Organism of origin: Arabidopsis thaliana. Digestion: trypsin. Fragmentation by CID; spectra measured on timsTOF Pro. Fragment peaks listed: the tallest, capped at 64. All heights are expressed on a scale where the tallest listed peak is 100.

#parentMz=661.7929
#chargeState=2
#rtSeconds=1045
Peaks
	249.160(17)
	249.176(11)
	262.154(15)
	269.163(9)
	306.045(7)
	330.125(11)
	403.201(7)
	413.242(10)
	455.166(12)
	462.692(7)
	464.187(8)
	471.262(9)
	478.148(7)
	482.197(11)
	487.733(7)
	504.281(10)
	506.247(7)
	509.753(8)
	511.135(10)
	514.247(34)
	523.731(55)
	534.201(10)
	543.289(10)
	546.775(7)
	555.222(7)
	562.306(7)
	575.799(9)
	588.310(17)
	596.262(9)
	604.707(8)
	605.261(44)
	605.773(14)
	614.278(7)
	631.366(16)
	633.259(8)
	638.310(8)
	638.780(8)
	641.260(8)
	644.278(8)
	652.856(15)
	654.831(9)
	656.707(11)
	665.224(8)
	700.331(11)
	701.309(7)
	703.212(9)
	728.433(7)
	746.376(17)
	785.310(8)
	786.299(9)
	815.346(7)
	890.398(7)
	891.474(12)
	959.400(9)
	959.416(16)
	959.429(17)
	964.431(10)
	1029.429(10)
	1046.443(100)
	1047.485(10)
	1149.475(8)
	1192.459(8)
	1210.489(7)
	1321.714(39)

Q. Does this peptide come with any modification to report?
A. Modifications to report: none.

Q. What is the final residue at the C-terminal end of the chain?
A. Arginine, R.

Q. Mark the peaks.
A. y2 +SR 262.154 | y4 +HD 514.247 | y5 +W 700.331 | y6 +D 815.346 | y8 +GS 959.400 | y9 +S 1046.443 | y9²⁺ 523.731 | y10²⁺ +Y 605.261 | y9-NH3 1029.429 | y10-NH3 1192.459 | y10-H2O²⁺ 596.262 | b4-H2O 403.201 | a2 249.160

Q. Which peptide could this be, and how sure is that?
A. IYSGSDWHDSR (firm, 99%)

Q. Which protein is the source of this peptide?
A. Autophagy-related protein 2 (ATG2, F8S296), residues 1443 to 1453; it is shared, with other genes numbering 3.

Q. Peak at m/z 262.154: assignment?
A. The peak at m/z 262.154 is the ion y2, which here means the last 2 residues (SR), charge 1+.